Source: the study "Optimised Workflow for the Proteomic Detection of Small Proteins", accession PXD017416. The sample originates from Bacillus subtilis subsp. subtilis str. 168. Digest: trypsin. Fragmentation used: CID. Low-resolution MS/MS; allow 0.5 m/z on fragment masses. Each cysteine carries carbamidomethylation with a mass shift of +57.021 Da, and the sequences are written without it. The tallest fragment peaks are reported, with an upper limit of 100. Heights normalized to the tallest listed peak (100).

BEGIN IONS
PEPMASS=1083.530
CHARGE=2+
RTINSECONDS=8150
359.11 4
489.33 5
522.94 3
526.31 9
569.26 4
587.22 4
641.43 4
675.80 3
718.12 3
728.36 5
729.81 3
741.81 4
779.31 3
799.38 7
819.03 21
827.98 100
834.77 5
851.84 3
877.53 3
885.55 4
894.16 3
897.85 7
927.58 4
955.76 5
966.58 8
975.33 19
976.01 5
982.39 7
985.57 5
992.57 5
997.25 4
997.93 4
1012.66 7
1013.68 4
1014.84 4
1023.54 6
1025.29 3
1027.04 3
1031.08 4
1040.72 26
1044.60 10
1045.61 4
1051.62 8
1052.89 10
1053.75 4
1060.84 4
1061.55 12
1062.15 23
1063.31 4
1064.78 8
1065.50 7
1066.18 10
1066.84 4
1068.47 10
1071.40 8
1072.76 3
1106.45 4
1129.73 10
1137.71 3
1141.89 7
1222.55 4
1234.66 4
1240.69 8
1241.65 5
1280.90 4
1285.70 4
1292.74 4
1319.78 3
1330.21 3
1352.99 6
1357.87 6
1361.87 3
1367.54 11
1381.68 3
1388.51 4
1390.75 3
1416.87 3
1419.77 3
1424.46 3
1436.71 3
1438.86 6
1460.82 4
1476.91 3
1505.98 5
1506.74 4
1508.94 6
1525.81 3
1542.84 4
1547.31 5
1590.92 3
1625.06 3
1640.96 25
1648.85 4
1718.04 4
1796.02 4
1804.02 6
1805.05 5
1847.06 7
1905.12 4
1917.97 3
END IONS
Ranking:
#1 [-17.0265]-QVWDGPLFVRVSASDYTDK 0.99
Modifications: cyclisation to pyroglutamate on the N-terminus
Intensity explained: 35%
Backbone bonds with an ion: 12 of 18
Protein match: NADPH dehydrogenase (namA, P54550)
Location: 206-224
Species: Bacillus subtilis
Observed mass: 2165.045 Da
Peak assignments:
| m/z | ion |
|---|---|
| 526.31 | y4 |
| 641.43 | y5 |
| 728.36 | y6 |
| 799.38 | y7 |
| 985.57 | y9 |
| 1240.69 | y11 |
| 827.98 | y15^2+ |
| 569.26 | b5 |
| 779.31 | b7 |
| 1280.90 | b11 |
| 1367.54 | b12 |
| 1438.86 | b13 |
| 1525.81 | b14 |
| 1640.96 | b15 |
| 1804.02 | b16 |
| 1905.12 | b17 |
| 819.03 | y15-H2O^2+ |
| 1508.94 | b14-NH3 |
| 1241.65 | y11 isotope |
| 1805.05 | b16 isotope |